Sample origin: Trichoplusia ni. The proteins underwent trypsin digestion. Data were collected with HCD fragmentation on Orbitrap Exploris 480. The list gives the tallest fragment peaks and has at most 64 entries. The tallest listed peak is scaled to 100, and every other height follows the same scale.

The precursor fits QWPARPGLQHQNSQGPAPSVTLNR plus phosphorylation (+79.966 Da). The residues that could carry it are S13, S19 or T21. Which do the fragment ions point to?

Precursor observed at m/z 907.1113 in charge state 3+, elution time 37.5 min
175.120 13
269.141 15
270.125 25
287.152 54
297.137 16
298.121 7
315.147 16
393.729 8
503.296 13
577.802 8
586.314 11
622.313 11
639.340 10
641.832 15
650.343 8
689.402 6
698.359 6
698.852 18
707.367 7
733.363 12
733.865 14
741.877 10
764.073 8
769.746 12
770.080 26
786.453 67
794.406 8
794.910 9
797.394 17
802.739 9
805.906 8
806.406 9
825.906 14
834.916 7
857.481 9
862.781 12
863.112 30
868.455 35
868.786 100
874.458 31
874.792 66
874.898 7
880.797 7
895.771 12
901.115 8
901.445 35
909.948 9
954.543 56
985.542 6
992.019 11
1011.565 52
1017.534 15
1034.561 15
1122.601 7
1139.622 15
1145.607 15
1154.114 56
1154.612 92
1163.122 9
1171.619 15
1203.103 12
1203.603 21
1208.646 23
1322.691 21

The answer is S13, corresponding to QWPARPGLQHQNS(ph)QGPAPSVTLNR. The observation of y7 at 786.453, y9 at 954.543 and y10 at 1011.565 is consistent with S13 and inconsistent with S19. Evidence: y7 at 786.453, y9 at 954.543 and y10 at 1011.565. Fits S13. Does not fit T21.

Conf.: secure
Annotated peaks: 1154.612 = y22-H3PO4++ isotope, 786.453 = y7, 874.792 = p-H3PO4+++ isotope, 954.543 = y9, 1154.114 = y22-H3PO4++, 287.152 = a2, 1011.565 = y10, 901.445 = p-NH3+++, 874.458 = p-H3PO4+++, 1208.646 = y12-H3PO4, 1322.691 = y13-H3PO4, 1203.603 = y22++ isotope, 698.852 = b12-NH3++, 297.137 = b2-H2O, 315.147 = b2, 1139.622 = y11, 1171.619 = b10, 641.832 = b11-NH3++, 1034.561 = b9, 1017.534 = b9-NH3, 175.120 = y1, 503.296 = y4, 1203.103 = y22++, 992.019 = y19-H3PO4++, 622.313 = b5-NH3, 586.314 = b10++, 741.877 = b13-H3PO4++, 639.340 = b5, 806.406 = b14-H3PO4++ isotope, 794.910 = y15-H3PO4++ isotope, 794.406 = y15-H3PO4++, 805.906 = b14-H3PO4++, 901.115 = p-H2O+++, 393.729 = y7++, 577.802 = b10-NH3++, 650.343 = b11++, 1122.601 = y11-NH3, 707.367 = b12++, 874.898 = b15-NH3++, 298.121 = b2-NH3, 689.402 = y6, 698.359 = b12-H2O++